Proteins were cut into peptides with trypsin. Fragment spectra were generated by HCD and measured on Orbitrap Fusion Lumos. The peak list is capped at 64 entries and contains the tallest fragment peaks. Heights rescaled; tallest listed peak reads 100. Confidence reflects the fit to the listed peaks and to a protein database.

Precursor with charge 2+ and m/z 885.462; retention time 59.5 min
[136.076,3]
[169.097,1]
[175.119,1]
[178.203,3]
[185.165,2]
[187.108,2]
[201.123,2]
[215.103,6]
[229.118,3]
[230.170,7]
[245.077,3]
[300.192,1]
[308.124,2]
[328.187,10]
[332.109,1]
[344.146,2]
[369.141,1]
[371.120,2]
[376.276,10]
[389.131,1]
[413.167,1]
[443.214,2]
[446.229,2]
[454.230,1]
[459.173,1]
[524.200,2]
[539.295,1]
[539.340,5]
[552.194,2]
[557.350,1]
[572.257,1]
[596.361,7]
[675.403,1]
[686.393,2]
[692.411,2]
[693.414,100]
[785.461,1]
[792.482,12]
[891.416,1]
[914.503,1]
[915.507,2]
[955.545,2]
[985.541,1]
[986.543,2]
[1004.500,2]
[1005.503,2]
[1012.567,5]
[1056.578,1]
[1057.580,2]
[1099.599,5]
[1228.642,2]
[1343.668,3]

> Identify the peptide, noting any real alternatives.
VDLVDESGYVPGYK[TMT6plex], secure, 99%

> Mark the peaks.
{"136.08": "imm. Y", "187.11": "a2", "201.12": "DL-CO internal", "215.10": "b2", "229.12": "DL internal", "230.17": "tag ion", "245.08": "DE internal", "300.19": "a3", "308.12": "SGY internal", "328.19": "b3", "332.11": "DES internal", "344.15": "VDE internal", "376.28": "y1", "389.13": "DESG internal", "443.21": "DLVD internal", "539.34": "y2", "596.36": "y3", "675.40": "y4-H2O", "693.41": "y4", "792.48": "y5", "955.55": "y6", "1012.57": "y7", "1099.60": "y8", "1228.64": "y9", "1343.67": "y10"}

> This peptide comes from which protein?
Tubulin polymerization-promoting protein (Tppp, Q7TQD2), residues 192 to 205.

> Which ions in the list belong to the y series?
y1, y2, y3, y4, y5, y6, y7, y8, y9 and y10.